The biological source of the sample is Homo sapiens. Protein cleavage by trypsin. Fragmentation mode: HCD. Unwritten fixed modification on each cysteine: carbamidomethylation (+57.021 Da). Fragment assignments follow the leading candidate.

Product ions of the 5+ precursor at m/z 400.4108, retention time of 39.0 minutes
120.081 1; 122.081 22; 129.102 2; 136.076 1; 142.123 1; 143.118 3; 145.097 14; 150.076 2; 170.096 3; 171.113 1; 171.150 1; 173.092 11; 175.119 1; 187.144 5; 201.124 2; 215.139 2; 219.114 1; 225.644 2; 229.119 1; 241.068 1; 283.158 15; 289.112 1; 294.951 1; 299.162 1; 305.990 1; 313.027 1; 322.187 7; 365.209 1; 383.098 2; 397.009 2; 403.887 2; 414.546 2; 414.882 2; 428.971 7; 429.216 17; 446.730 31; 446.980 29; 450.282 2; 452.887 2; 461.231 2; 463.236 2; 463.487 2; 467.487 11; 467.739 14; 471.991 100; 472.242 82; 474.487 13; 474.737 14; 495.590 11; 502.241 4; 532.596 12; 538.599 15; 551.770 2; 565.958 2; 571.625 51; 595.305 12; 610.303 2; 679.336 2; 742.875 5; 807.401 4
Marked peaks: 175.119 is y1 +R, 322.187 is y2 +F, 450.282 is y3 +K, 225.644 is y3^2, 283.158 is y4^2 +D, 429.216 is y6^2 +YE, 414.546 is y9^3 +RLD, 452.887 is y10^3 +D, 742.875 is y11^2 +K, 495.590 is y11^3, 807.401 is y12^2 +E, 538.599 is y12^3, 571.625 is y13^3 +V, 595.305 is y14^3 +A, 215.139 is b2 +LT, 187.144 is a2, 397.009 is parent-17^5, 472.242 is int(VEKD), 120.081 is imm. F, 136.076 is imm. Y, 414.882 is y9^3 iso1
Match: LTAVEKDRLDYEDKFR - very high
Mods: none
Molecular formula: C88H140N24O29
Calculated mass: 1997.0218 Da
Mass error: -2.1 ppm
Explained intensity: 43%
Cleavages seen: 11 of 15
Protein match: Liprin-beta-1 (PPFIBP1, Q86W92)
Taxon: Homo sapiens